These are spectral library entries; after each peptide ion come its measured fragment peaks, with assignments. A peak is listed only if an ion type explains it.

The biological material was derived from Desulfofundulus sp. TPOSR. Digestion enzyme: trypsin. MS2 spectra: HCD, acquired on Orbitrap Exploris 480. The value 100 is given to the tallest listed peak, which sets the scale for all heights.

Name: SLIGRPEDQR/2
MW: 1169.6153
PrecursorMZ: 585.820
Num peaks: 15
112.087 2 imm. R-NH3
158.093 1 y1-NH3
173.129 8 a2
175.120 14 y1
201.124 7 b2
285.168 2 y2-H2O
286.152 4 y2-NH3
303.179 97 y2
418.207 2 y3
477.244 2 y8-NH3^2
527.331 5 b5
644.301 10 y5
753.425 4 b7
840.399 9 y7-NH3
868.456 100 b8
Match probability: 99%

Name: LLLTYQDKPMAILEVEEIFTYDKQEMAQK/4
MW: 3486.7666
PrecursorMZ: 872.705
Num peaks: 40
101.071 8 imm. Q
129.103 15 y1-H2O
136.076 6 imm. Y
147.114 11 y1
199.182 100 a2
215.140 13 int. LT
227.176 86 b2
229.121 8 int. EV
243.136 13 int. LE
275.171 7 y2
340.262 9 b3
346.210 11 y3
441.311 12 b4
477.248 6 y4
621.298 21 y10^2
637.851 8 b11^2
694.842 14 y11^2
734.357 12 y6
751.385 9 y12^2
751.888 14 y12^2 iso1
815.912 16 y13^2
862.455 13 y7
880.419 22 y14^2
929.959 18 y15^2
977.482 14 y8
985.967 8 y16-NH3^2
994.463 34 y16^2
1016.509 8 y25^3
1016.838 23 y25^3 iso1
1050.186 34 y26^3
1087.880 41 y27^3
1107.556 13 y18^2
1140.537 11 y9
1241.594 18 y10
1257.126 24 y21^2
1257.624 48 y21^2 iso1
1274.682 11 b11
1387.768 11 b12
1388.653 30 y11
1501.774 10 y12
Match probability: 99%

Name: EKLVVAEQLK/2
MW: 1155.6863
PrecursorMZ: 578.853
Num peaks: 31
129.103 82 y1-H2O
130.087 4 y1-NH3
147.113 13 y1
185.166 5 int. LV-CO
213.162 5 int. LV
240.135 75 b2-H2O
258.112 4 int. EQ
258.145 18 b2
260.198 5 y2
270.183 7 int. VVA
329.148 7 int. AEQ
341.257 4 int. KLV
353.220 27 b3-H2O
371.231 41 b3
388.259 9 y3
428.216 6 int. VAEQ
442.232 4 int. AEQL
442.304 4 a4
449.262 44 b8^2
452.288 19 b4-H2O
470.300 14 b4
514.334 13 y9^2
517.299 17 y4
551.354 6 b5-H2O
569.847 20 precursor-H2O^2
588.336 50 y5
687.406 100 y6
786.475 88 y7
879.490 8 b8-H2O
897.518 66 b8
899.560 92 y8
Match probability: 99%